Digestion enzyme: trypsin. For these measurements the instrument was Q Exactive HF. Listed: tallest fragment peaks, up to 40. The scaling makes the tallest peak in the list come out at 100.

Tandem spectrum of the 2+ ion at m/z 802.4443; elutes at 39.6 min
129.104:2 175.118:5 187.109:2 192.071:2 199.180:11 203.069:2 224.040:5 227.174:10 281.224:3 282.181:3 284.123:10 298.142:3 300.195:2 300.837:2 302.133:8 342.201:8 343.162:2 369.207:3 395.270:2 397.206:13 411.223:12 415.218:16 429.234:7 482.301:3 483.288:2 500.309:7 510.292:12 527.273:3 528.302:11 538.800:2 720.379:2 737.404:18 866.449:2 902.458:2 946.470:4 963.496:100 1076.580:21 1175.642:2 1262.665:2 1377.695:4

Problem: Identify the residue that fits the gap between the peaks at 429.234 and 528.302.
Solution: Gap of 99.068 observed, consistent with residue mass 99.068 for valine (V).

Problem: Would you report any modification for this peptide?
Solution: No, none.

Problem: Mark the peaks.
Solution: [(175.12, "y1+"), (199.18, "a2+"), (227.17, "b2+"), (284.12, "DSV-H2O internal"), (302.13, "DSV internal"), (342.20, "b3+"), (369.21, "y7++"), (397.21, "EPLG internal"), (411.22, "b4-H2O+"), (415.22, "IDSV internal"), (429.23, "b4+"), (500.31, "a5+"), (510.29, "b5-H2O+"), (527.27, "y5+"), (528.30, "b5+"), (538.80, "y10++"), (720.38, "y7-NH3+"), (737.40, "y7+"), (866.45, "y8+"), (946.47, "y9-NH3+"), (963.50, "y9+"), (1076.58, "y10+"), (1175.64, "y11+"), (1262.67, "y12+"), (1377.70, "y13+")]

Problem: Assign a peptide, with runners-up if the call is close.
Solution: {"LIDSVIPEPLGSAHR": "99%"}